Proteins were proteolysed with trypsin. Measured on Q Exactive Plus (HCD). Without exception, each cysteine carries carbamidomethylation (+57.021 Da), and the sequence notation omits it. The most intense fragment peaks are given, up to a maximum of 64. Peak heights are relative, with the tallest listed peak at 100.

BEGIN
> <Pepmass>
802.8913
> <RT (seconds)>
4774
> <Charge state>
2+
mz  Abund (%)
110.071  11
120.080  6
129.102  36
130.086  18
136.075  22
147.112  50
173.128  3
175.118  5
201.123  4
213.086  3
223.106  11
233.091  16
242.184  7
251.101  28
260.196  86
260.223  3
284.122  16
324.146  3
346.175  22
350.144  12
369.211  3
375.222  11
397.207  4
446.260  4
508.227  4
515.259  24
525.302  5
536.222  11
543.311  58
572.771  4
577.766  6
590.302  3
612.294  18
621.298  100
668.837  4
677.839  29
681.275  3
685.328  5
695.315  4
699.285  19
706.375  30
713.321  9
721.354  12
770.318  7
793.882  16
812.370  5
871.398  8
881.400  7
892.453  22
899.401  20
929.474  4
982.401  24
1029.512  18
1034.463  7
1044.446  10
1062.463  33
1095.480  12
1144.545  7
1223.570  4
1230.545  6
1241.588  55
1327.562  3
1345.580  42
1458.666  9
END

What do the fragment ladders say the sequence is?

The precursor's neutral mass is 1603.768 Da, given m/z 802.8913 and charge 2+.

With water plus a proton (19.018) as the starting point, the y ladder from the C-terminus reads:
y1 147.112: +128.094 = K
y2 260.196: +113.084 = L/I
y3 375.222: +115.026 = D
y4 446.260: +71.038 = A
y5 543.311: +97.051 = P
y6 706.375: +163.064 = Y
y7 892.453: +186.078 = W
y8 1029.512: +137.059 = H
y9 1144.545: +115.033 = D
y10 1241.588: +97.043 = P
How far from the last y ion to MH+? 363.19 = a stretch that the mass alone does not identify

b series, read from the N-terminus, starting from a proton (1.007):
b2 251.101: +250.094 = a gap (could be S + Y, in either order)
b 713.321: +462.220 = a stretch that the mass alone does not identify
b 899.401: +186.080 = W
b 1062.463: +163.062 = Y
b 1230.545: +168.082 = a gap (could be A + P, in either order)
b 1345.580: +115.035 = D
b 1458.666: +113.086 = L/I
Difference between MH+ less water and the last b ion: 128.10 = K

From b 251.101, y 1241.588 and the neutral mass: 113.09 = L/I

Result: <250.094>LPDHWYPADLK, incomplete where a mass is shown. Leu and Ile weigh the same, so both are written L.

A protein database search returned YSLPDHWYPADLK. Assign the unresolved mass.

250.094 Da is YS, whose residues add up to 250.095.
The peptide's calculated mass is 1603.767 Da.

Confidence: 99%
Fragment ions: H immonium = 110.071, y1-H2O = 129.102, y1-NH3 = 130.086, Y immonium = 136.075, y1 = 147.112, internal SL-CO = 173.128, internal SL = 201.123, internal PD = 213.086, a2 = 223.106, b2-H2O = 233.091, y2-H2O = 242.184, b2 = 251.101, y2 = 260.196, internal PAD = 284.122, internal HW = 324.146, b3-H2O = 346.175, internal PDH = 350.144, y3 = 375.222, internal PADL = 397.207, y4 = 446.260, y8²⁺ = 515.259, y5-H2O = 525.302, internal PDHW = 536.222, y5 = 543.311, y9²⁺ = 572.771, y10-H2O²⁺ = 612.294, y10²⁺ = 621.298, y11-H2O²⁺ = 668.837, y11²⁺ = 677.839, a6 = 685.328, b6-H2O = 695.315, internal PDHWY = 699.285, y6 = 706.375, b6 = 713.321, y12²⁺ = 721.354, precursor-H2O²⁺ = 793.882, y7 = 892.453, b7 = 899.401, y8 = 1029.512, a8 = 1034.463, b8-H2O = 1044.446, b8 = 1062.463, y9 = 1144.545, y10-H2O = 1223.570, b10 = 1230.545, y10 = 1241.588, b11-H2O = 1327.562, b11 = 1345.580, b12 = 1458.666